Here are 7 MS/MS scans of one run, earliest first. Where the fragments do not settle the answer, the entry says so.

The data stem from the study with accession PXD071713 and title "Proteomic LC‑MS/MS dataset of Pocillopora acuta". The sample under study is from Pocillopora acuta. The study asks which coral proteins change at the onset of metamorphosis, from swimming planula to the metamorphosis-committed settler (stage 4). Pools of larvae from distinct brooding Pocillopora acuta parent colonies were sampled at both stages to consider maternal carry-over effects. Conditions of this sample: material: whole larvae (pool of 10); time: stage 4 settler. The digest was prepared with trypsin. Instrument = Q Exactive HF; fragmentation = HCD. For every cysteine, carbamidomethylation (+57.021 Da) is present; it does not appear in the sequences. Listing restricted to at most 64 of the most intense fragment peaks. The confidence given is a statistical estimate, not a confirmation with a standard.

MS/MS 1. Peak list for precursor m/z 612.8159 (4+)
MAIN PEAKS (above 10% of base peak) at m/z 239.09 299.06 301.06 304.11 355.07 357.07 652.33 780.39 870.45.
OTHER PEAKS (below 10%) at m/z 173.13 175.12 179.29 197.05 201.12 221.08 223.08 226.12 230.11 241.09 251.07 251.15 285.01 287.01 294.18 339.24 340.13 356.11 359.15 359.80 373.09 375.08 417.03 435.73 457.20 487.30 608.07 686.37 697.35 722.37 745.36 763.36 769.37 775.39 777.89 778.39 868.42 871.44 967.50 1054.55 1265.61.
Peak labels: y5 (652.33); y6 (780.39); y6-NH3 (763.36); b14++ isotope (778.39); b14++ (777.89); b14-NH3++ (769.37); y11++ (697.35); b10 (1054.55); b3 (339.24); y10 (1265.61); y2 (294.18)
ID: KPINANTEVSKEENIQETQFK via the M+1 peak - high
Calculated monoisotopic mass: 2446.2340 Da | Share of listed intensity explained: 16% | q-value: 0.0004

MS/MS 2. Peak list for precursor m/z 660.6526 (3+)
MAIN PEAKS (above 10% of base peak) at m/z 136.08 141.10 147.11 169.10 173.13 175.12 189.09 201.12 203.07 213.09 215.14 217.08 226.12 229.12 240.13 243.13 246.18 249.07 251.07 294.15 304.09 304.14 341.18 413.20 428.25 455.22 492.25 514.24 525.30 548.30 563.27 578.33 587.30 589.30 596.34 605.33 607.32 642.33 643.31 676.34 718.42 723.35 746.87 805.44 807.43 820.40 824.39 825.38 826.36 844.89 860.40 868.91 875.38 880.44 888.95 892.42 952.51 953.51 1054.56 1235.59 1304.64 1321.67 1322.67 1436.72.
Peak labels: y1 (147.11); a2 (215.14); b2 (243.13); y6 (676.34); y15++ (868.91); y15-NH3++ (860.40); y2 (246.18); y5 (563.27); y8 (892.42); y11 (1235.59); y13++ (746.87)
ID: IEDEEKLETSELSDDVK via the M+1 peak - high
Calculated monoisotopic mass: 1977.9266 Da | Share of listed intensity explained: 12% | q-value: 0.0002

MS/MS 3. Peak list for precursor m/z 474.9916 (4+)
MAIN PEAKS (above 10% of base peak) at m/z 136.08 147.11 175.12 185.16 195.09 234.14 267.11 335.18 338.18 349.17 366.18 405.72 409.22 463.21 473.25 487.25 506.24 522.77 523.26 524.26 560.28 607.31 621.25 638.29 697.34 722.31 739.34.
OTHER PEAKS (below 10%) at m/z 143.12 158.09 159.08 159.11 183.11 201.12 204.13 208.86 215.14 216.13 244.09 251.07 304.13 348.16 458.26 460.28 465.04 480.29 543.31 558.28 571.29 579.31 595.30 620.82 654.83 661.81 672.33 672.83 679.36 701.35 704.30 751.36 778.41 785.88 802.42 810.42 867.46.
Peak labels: b6++ (349.17); y4 (523.26); b9++ (522.77); b8++ (487.25); b7++ (405.72); y2 (338.18); y1 (175.12); imm. Y (136.08); y5 (638.29); y3 (409.22); b6 (697.34); b2 (267.11); y6-NH3 (722.31); b5 (560.28); y6 (739.34); y4-NH3 (506.24); b3 (366.18); int(PPHIYA) (679.36); b3-H2O (348.16); int(IT) (215.14); b7 (810.42); y1-NH3 (158.09); b11-H2O++ (620.82); b10++ (579.31)
ID: HEVPPHIYAITDNAYR via the M+1 peak - very high
Calculated monoisotopic mass: 1894.9326 Da | Share of listed intensity explained: 66% | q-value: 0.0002

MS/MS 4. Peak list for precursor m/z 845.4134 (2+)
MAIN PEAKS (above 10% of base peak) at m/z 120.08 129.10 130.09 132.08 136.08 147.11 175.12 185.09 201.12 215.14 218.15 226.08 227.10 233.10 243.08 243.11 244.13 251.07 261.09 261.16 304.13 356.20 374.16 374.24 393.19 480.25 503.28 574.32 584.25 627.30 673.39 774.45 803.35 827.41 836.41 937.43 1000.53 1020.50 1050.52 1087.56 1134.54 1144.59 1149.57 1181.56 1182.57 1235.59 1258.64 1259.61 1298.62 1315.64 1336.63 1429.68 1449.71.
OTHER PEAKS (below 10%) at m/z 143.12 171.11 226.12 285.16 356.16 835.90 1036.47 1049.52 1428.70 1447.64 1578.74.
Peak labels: y9 (1000.53); y1-H2O (129.10); b2 (261.09); a2 (233.10); y5 (574.32); y13 (1315.64); y1 (147.11); y11 (1144.59); y10 (1087.56); y2 (261.16); int(SP) (185.09); int(PE) (227.10); y4 (503.28); y12 (1258.64); y3 (374.24); y1-NH3 (130.09); int(PETVAE) (627.30); y7 (774.45); y13-NH3 (1298.62); precursor-NH3++ (836.41); y6 (673.39); y2-NH3 (244.13); b6-H2O (584.25); int(TV) (201.12); b2-H2O (243.08); int(LG) (171.11); int(LGN) (285.16); int(LG-CO) (143.12); int(NGSP) (356.16); precursor-H2O++ (835.90)
ID: EMLGNGSPETVAELNK via the M+1 peak - very high
Calculated monoisotopic mass: 1687.8087 Da | Share of listed intensity explained: 55% | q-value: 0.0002

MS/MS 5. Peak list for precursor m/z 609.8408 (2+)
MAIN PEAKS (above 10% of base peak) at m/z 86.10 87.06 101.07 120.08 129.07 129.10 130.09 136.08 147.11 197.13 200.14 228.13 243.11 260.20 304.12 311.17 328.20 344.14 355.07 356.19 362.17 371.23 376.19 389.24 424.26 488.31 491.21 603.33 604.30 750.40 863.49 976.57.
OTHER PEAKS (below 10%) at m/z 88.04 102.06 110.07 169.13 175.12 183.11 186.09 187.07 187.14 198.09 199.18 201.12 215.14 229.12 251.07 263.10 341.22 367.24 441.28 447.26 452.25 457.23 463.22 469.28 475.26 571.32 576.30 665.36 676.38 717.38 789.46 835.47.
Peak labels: y6 (750.40); b3 (243.11); imm. L/I (86.10); y7 (863.49); imm. N (87.06); y2 (260.20); int(NL-CO) (200.14); a4 (328.20); a2 (101.07); b2 (129.07); y4 (488.31); b4 (356.19); imm. F (120.08); y1-H2O (129.10); y1 (147.11); y5 (603.33); int(FDVE) (491.21); y3-H2O (371.23); y3 (389.24); y8 (976.57); int(LFD) (376.19); int(NL) (228.13); int(DVE) (344.14); y1-NH3 (130.09); int(FDV) (362.17); imm. E (102.06); int(FD) (263.10); int(VE) (229.12); int(NLL) (341.22); int(LFDV) (475.26); b5 (469.28); int(DVEL) (457.23); imm. D (88.04); int(AN) (186.09); a5 (441.28); int(VE-CO) (201.12); b5-NH3 (452.25)
ID: GANLLFDVELK - very high
Calculated monoisotopic mass: 1217.6656 Da | Share of listed intensity explained: 80% | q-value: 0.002 | Termini: one end was not made by the enzyme

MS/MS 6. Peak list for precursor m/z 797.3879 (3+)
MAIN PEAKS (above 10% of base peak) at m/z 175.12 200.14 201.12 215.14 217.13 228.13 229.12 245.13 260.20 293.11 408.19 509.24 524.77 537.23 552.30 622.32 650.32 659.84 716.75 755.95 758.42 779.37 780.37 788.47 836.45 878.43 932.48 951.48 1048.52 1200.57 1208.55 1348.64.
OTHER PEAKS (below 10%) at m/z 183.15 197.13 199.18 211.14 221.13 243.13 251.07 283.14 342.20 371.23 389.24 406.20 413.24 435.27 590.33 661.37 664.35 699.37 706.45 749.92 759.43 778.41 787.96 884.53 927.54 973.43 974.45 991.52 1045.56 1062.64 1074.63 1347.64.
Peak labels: y8 (1048.52); y6 (836.45); y9 (1208.55); y1 (175.12); b2 (229.12); a2 (201.12); y7 (951.48); y8++ (524.77); b4 (413.24); y3 (435.27); b3 (342.20)
ID: VELALYYESLCPDCQLFIR via the M+1 peak - very high
Calculated monoisotopic mass: 2388.1494 Da | Share of listed intensity explained: 24% | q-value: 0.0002

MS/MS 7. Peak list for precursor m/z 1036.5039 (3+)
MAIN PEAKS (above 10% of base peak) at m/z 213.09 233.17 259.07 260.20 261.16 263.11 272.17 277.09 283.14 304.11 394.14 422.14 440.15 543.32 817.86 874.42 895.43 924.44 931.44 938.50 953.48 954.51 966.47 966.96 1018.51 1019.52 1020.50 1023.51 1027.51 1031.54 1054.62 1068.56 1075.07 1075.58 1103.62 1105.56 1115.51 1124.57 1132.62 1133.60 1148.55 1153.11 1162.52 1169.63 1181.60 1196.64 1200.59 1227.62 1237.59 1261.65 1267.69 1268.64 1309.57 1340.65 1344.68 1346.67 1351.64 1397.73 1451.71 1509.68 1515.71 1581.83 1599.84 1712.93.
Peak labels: b3-H2O (422.14); b2-H2O (259.07); b2 (277.09); y14 (1599.84); y16++ (938.50); y21++ (1153.11); y19++ (1075.07); y22++ (1196.64); y15 (1712.93); y14-H2O (1581.83); y18++ (1031.54); y2 (260.20); b3 (440.15); b2-CH4SO (213.09); y10 (1054.62)
ID: EM[Oxidation]YFESGVSSVYLW[Oxidation]DLDHGFAGVILIK - very low